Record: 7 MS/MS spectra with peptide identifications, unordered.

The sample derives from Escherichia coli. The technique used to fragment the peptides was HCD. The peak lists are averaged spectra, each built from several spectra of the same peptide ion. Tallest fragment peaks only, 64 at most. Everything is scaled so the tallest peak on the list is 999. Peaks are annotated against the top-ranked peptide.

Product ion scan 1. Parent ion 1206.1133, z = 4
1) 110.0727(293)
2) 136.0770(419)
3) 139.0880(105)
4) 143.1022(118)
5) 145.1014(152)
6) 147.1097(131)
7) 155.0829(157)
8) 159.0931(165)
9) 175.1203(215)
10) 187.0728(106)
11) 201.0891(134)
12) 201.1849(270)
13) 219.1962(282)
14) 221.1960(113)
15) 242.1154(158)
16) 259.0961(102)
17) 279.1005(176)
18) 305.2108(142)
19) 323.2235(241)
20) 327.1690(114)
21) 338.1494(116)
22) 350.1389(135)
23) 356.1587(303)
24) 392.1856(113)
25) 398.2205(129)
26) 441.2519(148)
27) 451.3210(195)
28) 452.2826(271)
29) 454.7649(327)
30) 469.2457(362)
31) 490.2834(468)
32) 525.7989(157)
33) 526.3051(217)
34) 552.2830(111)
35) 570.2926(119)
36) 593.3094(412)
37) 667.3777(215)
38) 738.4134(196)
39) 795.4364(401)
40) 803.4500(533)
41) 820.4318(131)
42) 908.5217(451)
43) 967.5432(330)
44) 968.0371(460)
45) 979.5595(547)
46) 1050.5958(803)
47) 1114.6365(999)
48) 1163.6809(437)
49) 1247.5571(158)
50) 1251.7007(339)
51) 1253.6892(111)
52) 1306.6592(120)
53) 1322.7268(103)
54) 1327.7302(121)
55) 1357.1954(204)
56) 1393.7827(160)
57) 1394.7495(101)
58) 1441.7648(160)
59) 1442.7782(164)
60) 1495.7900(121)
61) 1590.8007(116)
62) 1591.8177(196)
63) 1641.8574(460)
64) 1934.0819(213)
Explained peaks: H immonium = 110.07, Y immonium = 136.08, int(PG) = 155.08, y1 = 175.12, int(DA) = 187.07, int(AE) = 201.09, int(PGS) = 242.12, int(YD) = 279.10, whole tag = 305.21, int(PTQ) = 327.17, int(YDA) = 350.14, int(PGSN) = 356.16, int(IYD) = 392.19, b1 = 452.28, int(PGSNL) = 469.25, int(PGSNLT) = 570.29, y5 = 593.31, b3 = 667.38, b4 = 738.41, b5 = 795.44, y7 = 803.45, b6 = 908.52, y18++ = 967.54, y18++ isotope = 968.04, b7 = 979.56, b8 = 1050.60, y10 = 1114.64, b9 = 1163.68, y11 = 1251.70, y12 = 1322.73, y13 = 1393.78, b11 = 1441.76, b11 isotope = 1442.78, b12-NH3 = 1495.79, y31++ = 1590.80, b13 = 1641.86, y18 = 1934.08
Interpretation: (+304.21)-FSQAGLAAIYDAEPGSNLTASGEAFDPTQLTAAHPTLPIPSYAR, 0.90

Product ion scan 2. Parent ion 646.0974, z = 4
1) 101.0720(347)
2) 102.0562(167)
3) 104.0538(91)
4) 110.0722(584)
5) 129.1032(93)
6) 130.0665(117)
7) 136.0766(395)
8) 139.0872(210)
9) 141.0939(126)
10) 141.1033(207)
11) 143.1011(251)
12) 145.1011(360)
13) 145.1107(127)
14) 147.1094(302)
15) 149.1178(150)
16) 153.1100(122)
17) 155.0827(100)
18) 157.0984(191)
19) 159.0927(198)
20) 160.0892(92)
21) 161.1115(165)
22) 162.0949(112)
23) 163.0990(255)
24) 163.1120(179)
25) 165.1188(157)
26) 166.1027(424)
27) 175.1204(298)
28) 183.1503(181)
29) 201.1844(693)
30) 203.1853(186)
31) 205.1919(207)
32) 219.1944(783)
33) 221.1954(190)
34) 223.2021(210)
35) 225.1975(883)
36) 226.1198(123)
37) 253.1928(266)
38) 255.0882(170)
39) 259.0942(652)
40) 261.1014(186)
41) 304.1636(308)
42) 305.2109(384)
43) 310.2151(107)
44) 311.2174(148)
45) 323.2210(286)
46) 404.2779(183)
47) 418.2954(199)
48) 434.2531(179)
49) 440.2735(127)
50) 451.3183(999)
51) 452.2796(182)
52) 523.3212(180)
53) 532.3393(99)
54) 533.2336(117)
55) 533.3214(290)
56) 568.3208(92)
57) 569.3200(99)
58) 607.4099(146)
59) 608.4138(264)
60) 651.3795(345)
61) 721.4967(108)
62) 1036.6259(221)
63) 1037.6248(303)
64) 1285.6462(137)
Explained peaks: Q immonium = 101.07, E immonium = 102.06, H immonium = 110.07, y1 = 175.12, y2 = 304.16, whole tag = 305.21, b1 = 452.28, b2 = 523.32, y5 = 533.23, b3 = 651.38, y12 = 1285.65
Interpretation: (+304.21)-FAQLPLANHPQITVVDGGDER, 0.90

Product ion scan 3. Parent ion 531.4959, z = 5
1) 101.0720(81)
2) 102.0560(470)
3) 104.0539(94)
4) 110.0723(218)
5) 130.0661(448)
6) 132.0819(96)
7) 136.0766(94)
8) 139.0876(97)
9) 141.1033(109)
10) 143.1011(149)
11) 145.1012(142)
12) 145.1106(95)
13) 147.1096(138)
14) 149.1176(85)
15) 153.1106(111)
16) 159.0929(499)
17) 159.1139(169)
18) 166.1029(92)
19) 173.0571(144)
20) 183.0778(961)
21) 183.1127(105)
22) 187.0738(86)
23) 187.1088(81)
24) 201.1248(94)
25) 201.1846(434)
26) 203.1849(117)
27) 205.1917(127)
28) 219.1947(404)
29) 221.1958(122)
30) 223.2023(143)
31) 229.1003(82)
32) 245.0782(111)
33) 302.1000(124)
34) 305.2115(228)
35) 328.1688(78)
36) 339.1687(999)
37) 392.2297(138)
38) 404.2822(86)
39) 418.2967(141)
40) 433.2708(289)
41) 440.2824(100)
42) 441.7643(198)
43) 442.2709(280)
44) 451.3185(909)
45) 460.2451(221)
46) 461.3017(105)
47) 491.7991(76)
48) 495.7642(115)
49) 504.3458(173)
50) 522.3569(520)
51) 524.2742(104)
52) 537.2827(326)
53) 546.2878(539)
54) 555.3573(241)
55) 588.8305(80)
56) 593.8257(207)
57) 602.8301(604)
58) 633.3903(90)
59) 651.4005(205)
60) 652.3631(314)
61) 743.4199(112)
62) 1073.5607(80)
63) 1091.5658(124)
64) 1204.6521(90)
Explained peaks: E immonium = 102.06, int(GDE) = 302.10, whole tag = 305.21, y1 = 451.32, b5++ = 460.25, b6++ = 495.76, y2-H2O = 504.35, y2 = 522.36, b7-H2O++ = 537.28, b7++ = 546.29, b8-H2O++ = 593.83, b8++ = 602.83, y3-H2O = 633.39, y3 = 651.40, b9++ = 652.36, b11-H2O++ = 743.42, b7-H2O = 1073.56, b7 = 1091.57, b8 = 1204.65
Interpretation: (+304.21)-DRVEDATLVLSVGDEVEAK(+304.21), 0.90

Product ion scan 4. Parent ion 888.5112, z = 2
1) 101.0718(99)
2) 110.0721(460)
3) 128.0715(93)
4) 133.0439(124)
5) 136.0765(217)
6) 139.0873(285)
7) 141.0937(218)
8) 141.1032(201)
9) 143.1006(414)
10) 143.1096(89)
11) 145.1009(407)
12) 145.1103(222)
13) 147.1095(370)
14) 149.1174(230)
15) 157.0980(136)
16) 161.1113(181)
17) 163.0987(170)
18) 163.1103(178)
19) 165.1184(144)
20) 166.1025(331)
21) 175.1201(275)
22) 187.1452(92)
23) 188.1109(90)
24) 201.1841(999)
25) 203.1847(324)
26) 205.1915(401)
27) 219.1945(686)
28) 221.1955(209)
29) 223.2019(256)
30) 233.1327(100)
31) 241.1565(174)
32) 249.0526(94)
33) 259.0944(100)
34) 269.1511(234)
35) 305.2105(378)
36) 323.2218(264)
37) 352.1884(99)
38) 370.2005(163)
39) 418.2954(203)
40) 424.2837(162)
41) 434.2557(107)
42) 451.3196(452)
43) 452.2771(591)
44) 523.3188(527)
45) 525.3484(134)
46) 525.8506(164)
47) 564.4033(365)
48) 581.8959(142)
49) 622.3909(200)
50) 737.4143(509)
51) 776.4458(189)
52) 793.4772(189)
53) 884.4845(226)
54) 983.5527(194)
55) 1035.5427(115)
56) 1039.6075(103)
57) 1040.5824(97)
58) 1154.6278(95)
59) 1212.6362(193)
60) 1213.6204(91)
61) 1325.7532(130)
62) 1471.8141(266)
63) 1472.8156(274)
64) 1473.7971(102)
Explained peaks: whole tag = 305.21, a1 = 424.28, y1 = 451.32, b1 = 452.28, b2 = 523.32, y2 = 564.40, b3 = 622.39, b4 = 737.41, y5-NH3 = 776.45, y5 = 793.48, b5 = 884.48, b6 = 983.55, y7 = 1039.61, b7 = 1040.58, y8 = 1154.63, b9 = 1212.64, b9 isotope = 1213.62
Interpretation: (+304.21)-FAVDFVGGDLK(+304.21), 0.99

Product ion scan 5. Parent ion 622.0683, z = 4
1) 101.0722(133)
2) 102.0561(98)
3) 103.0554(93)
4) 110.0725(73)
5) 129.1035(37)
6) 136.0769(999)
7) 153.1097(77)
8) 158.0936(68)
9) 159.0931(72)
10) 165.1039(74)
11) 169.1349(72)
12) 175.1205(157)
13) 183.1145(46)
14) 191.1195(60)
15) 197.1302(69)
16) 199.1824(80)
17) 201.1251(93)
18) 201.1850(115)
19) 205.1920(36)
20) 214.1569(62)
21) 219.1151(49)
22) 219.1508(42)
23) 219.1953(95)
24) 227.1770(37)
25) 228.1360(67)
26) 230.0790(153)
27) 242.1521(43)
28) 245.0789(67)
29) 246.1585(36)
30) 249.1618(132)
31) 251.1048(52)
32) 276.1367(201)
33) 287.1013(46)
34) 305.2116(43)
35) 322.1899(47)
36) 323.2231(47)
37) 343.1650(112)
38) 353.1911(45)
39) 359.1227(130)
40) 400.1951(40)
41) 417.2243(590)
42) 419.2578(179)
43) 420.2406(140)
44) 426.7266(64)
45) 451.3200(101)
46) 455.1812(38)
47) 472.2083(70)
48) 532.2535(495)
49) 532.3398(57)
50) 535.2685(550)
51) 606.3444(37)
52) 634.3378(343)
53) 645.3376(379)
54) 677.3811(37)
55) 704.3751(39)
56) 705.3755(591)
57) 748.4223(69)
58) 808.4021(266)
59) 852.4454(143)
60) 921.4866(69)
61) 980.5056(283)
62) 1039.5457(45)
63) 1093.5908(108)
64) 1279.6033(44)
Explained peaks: Q immonium = 101.07, E immonium = 102.06, Y immonium = 136.08, y1-NH3 = 158.09, y1 = 175.12, int(AF-CO) = 191.12, int(II-CO) = 199.18, int(QI-CO) = 214.16, int(AF) = 219.12, int(II) = 227.18, int(IN) = 228.14, int(ND) = 230.08, int(QI) = 242.15, int(DE) = 245.08, y2 = 246.16, int(FQ) = 276.14, int(DGN) = 287.10, whole tag = 305.21, int(IND) = 343.17, int(NDE) = 359.12, y4-NH3 = 400.20, y4 = 417.22, b1 = 420.24, int(INDE) = 472.21, y5 = 532.25, b2 = 535.27, a3 = 606.34, b3 = 634.34, y6 = 645.34, a4 = 677.38, b4 = 705.38, y7 = 808.40, b5 = 852.45, y8 = 921.49, b6 = 980.51, b7 = 1093.59, y11 = 1279.60
Interpretation: (+304.21)-DDVAFQIINDELYLDGNAR, 0.99

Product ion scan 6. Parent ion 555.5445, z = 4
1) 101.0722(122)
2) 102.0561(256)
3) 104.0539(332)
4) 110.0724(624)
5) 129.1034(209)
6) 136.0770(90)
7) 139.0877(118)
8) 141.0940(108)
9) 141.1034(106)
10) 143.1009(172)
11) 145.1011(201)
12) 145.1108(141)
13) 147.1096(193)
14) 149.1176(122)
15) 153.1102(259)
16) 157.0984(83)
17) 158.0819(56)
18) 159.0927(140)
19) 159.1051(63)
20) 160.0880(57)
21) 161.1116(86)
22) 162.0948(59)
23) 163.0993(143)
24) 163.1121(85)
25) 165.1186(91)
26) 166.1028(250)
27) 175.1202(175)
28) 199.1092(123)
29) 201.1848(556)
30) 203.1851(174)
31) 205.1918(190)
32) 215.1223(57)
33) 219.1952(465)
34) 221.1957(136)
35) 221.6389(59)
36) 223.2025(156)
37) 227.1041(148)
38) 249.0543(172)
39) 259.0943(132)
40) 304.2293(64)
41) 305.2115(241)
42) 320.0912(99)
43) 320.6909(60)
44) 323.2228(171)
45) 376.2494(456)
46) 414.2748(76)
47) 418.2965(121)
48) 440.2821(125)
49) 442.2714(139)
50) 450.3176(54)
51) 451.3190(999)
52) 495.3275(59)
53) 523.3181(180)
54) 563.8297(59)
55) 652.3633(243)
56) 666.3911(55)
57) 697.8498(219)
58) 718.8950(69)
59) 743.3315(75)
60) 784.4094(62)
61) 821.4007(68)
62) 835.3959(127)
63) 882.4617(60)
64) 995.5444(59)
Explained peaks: E immonium = 102.06, M immonium = 104.05, W immonium = 159.09, whole tag = 305.21, b1 = 376.25, y1 = 451.32, a2 = 495.33, b2 = 523.32, b3 = 652.36, b9++ = 697.85, y10++ = 718.90, y11++ = 784.41, b12++ = 835.40
Interpretation: (+304.21)-AFEMGWRPDMSGVK(+304.21), 0.99

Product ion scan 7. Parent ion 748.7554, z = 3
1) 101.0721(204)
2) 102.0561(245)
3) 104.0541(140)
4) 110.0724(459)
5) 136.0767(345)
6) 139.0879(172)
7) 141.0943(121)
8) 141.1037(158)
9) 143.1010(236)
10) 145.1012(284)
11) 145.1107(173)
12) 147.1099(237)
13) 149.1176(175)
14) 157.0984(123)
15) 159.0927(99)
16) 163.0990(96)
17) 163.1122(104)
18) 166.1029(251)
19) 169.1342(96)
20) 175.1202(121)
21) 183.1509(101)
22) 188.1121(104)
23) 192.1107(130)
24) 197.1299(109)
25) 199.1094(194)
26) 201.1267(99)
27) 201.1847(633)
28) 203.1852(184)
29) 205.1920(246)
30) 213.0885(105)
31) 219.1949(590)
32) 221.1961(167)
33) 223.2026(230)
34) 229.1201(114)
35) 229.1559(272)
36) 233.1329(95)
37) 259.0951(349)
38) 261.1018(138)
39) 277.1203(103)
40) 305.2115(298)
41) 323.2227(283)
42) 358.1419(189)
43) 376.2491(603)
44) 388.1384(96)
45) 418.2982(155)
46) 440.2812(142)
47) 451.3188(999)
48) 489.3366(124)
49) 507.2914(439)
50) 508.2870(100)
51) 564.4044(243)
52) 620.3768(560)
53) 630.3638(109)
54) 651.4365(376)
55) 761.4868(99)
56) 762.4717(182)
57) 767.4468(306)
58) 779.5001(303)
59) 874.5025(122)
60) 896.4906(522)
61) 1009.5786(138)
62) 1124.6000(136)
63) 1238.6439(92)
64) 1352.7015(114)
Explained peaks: Q immonium = 101.07, E immonium = 102.06, M immonium = 104.05, whole tag = 305.21, b1 = 376.25, y1 = 451.32, b2 = 507.29, b2 isotope = 508.29, y2 = 564.40, b3 = 620.38, y3 = 651.44, y4-H2O = 761.49, y4-NH3 = 762.47, b4 = 767.45, y4 = 779.50, b5 = 896.49, b6 = 1009.58, b7 = 1124.60, b8 = 1238.64, b9 = 1352.70
Interpretation: (+304.21)-AMLFELDNNIQSLK(+304.21), 0.99